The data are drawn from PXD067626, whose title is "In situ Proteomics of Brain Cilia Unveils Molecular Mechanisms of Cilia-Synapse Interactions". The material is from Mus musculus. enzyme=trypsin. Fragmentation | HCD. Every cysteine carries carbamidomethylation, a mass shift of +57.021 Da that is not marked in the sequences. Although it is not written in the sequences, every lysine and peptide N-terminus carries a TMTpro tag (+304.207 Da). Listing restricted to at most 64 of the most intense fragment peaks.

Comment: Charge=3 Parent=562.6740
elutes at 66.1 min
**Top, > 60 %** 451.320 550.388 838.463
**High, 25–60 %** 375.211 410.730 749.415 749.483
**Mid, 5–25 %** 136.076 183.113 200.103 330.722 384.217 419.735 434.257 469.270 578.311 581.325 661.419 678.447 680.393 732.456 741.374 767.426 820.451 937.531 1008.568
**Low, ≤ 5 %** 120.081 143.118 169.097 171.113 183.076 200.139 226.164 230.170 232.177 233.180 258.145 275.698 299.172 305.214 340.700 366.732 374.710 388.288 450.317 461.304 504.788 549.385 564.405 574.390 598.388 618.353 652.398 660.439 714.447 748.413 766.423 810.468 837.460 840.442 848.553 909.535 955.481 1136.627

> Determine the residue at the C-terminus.
Lysine [K].

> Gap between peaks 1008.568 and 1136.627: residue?
Gap 128.059: glutamine (Q), residue mass 128.059.

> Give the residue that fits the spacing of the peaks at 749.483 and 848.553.
Taking the difference yields 99.070, in agreement with valine (V), residue mass 99.068.

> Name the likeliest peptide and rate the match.
#1 EFVSAVAQVK (99%)

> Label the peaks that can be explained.
immonium F at 120.081 | internal AV-CO at 143.118 | internal AV at 171.113 | internal AQ at 200.103 | y1++ at 226.164 | internal VSA at 258.145 | y2++ at 275.698 | internal VAQ at 299.172 | whole tag at 305.214 | y4-NH3++ at 366.732 | b1 at 434.257 | y1 at 451.320 | y2 at 550.388 | b2 at 581.325 | a3 at 652.398 | y3-H2O at 660.439 | y3-NH3 at 661.419 | y3 at 678.447 | b3 at 680.393 | y4-NH3 at 732.456 | b4-H2O at 749.415 | y4 at 749.483 | b4 at 767.426 | a5 at 810.468 | b5-H2O at 820.451 | b5 at 838.463 | y5 at 848.553 | a6 at 909.535 | b6 at 937.531 | b7 at 1008.568 | b8 at 1136.627

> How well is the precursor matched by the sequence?
By calculation the m/z is 562.6742, which means an error of -0.4 ppm.

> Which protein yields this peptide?
FRY like transcription coactivator (Fryl, F8VQ05), residues 2910 to 2919.

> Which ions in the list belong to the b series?
b1, b2, b3, b4, b5, b6, b7 and b8.

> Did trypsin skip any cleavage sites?
None present.